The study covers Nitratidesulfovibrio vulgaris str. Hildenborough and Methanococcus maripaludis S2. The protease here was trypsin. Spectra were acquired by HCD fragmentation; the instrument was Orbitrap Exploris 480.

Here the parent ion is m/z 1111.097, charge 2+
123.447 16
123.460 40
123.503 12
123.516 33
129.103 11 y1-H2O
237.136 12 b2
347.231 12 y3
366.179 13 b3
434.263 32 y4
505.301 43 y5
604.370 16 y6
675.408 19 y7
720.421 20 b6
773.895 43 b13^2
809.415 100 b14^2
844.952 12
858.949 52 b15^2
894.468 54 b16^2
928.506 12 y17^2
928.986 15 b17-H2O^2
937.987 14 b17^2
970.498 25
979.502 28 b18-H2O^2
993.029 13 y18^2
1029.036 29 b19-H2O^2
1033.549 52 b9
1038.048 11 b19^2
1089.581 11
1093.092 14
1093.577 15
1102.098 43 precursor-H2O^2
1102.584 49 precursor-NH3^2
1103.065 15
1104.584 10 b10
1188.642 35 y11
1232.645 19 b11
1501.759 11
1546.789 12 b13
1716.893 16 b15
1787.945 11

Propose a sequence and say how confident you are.
VHEVVRPTDAQWQAVASTVK
Reliability: 99%

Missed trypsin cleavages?
It has none.

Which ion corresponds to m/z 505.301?
m/z 505.301, ion y5, the last 5 residues (ASTVK), charge 1+.